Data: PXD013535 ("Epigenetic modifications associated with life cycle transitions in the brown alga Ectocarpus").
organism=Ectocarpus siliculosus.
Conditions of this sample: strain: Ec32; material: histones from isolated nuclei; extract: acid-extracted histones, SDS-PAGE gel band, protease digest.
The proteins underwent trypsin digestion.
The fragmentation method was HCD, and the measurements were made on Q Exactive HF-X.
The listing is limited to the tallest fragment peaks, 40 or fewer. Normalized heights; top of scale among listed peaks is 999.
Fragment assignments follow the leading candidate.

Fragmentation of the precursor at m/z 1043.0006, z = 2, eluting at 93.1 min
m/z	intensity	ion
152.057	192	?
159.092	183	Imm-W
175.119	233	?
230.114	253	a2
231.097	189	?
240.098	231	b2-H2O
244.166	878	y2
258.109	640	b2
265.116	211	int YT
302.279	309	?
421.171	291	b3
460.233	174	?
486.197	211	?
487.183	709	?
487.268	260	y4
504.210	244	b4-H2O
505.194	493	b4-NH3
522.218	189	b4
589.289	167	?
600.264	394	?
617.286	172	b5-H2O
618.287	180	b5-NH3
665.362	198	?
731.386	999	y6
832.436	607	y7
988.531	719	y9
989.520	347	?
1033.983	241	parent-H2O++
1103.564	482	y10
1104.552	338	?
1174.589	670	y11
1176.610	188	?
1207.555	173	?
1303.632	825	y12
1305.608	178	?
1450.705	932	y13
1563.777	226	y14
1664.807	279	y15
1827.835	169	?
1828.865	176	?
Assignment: QEYTLFEADGVTPFGWPK
Certainty: very strong
Other possibilities: none
Mods: none
Chemical formula: C99H137N21O29
Precursor mass error: -1.2 ppm
Matched intensity: 70%
Specificity: one end was not made by the enzyme
Order not shown by the fragments: Q1-E2, G10-V11, P13-F14, G15-W16, P17-K18